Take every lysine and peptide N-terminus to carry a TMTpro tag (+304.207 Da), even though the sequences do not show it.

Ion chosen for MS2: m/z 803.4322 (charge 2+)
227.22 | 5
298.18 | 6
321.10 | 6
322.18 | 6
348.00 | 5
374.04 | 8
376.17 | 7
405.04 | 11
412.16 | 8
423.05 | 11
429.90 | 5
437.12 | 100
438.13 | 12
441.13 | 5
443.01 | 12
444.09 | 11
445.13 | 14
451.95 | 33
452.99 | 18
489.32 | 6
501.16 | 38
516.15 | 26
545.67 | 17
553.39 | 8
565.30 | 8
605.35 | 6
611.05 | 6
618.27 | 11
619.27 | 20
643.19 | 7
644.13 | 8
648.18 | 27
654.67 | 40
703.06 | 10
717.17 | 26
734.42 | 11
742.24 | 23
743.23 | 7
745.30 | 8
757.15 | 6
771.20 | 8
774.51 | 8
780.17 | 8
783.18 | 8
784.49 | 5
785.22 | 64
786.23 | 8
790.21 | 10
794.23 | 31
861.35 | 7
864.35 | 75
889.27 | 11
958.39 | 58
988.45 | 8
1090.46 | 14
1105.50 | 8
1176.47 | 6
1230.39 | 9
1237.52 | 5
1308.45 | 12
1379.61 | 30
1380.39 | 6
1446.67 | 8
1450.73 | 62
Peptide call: ALEVFPEFAAAH
Confidence in the match: 99%
Also possible: none
Mods: only the fixed ones
Elemental formula: C70[13C]7H113N15[15N]2O20
Theoretical neutral mass: 1604.8523 Da
Explained intensity: 36%
Backbone bonds with an ion: 10 of 11
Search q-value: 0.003
From protein: UDP-N-acetylglucosamine--peptide N-acetylglucosaminyltransferase 110 kDa subunit (OGT, O15294)
Protein positions: 353-364
Termini: one end was not made by the enzyme
Order taken from the database: P6-E7
Fragment assignments: 298.18 y3; 516.15 y5; 742.24 y7; 889.27 y8; 445.13 y8^2+; 988.45 y9; 1230.39 y11; 376.17 b1; 489.32 b2; 618.27 b3; 717.17 b4; 864.35 b5; 1090.46 b7; 1237.52 b8; 1308.45 b9; 1379.61 b10; 1450.73 b11; 348.00 a1; 794.23 precursor-H2O^2+; 743.23 y7 iso1

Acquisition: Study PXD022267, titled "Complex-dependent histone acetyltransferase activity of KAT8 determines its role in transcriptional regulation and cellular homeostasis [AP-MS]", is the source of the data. The biological source of the sample is Homo sapiens. The protease here was trypsin. Spectra from Orbitrap Fusion Lumos, fragmentation method CID. MS2 resolution: low (0.5 m/z tolerance).